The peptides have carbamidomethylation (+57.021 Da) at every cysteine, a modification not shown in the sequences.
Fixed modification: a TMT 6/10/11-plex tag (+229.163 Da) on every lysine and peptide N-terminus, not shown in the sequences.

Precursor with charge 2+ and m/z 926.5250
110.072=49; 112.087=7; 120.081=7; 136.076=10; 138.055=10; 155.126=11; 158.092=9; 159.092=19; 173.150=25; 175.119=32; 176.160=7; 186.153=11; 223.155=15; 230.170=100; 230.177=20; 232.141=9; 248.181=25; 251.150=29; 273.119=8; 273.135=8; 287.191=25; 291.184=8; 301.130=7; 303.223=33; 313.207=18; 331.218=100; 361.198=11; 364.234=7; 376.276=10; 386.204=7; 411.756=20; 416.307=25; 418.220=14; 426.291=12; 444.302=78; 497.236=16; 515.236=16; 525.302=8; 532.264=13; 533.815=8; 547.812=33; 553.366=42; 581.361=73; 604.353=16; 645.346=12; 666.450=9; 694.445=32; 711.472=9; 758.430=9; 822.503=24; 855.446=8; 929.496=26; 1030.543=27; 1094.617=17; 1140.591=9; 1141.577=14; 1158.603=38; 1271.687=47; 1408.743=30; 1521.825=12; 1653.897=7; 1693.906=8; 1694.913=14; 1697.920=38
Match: TLHLQTGNLLNWGR (prob. 0.99)
Mods: only the fixed ones | Chemical formula: C80[13C]4H135N24[15N]O22 | Monoisotopic mass: 1851.0318 Da | Share of listed intensity explained: 77% | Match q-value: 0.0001 | Protein: Glutamate--cysteine ligase regulatory subunit (GCLM, P48507) | Species: Homo sapiens | Residues whose order the peaks leave open: G7-N8
Labelled peaks:
110.072 → Imm-H
112.087 → Imm-R-NH3
158.092 → y1-NH3
159.092 → Imm-W
175.119 → y1
223.155 → int(LH-CO)
230.170 → intact tag
232.141 → y2
251.150 → int(LH)
273.119 → int(TGN)
273.135 → int(NW-CO)
301.130 → int(NW)
303.223 → a1
331.218 → b1
364.234 → int(LHL)
386.204 → int(TGNL)
416.307 → a2
418.220 → y3
426.291 → b2-H2O
444.302 → b2
515.236 → y4-NH3
532.264 → y4
547.812 → b8^2
553.366 → a3
581.361 → b3
604.353 → b9^2
645.346 → y5
666.450 → a4
694.445 → b4
758.430 → y6
822.503 → b5
855.446 → y7-NH3
929.496 → y8
1030.543 → y9
1094.617 → b8
1140.591 → y10-H2O
1141.577 → y10-NH3
1158.603 → y10
1271.687 → y11
1408.743 → y12
1521.825 → y13

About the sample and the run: Taxonomy: Homo sapiens. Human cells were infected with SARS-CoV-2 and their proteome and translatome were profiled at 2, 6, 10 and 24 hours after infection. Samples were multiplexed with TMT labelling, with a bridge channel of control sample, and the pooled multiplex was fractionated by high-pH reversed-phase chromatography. Sample conditions: run type: fraction series; material: cells; fraction: 8. Digestion of the proteins employed trypsin. The peptide ions were fragmented by HCD; the mass spectrometer was Q Exactive HF.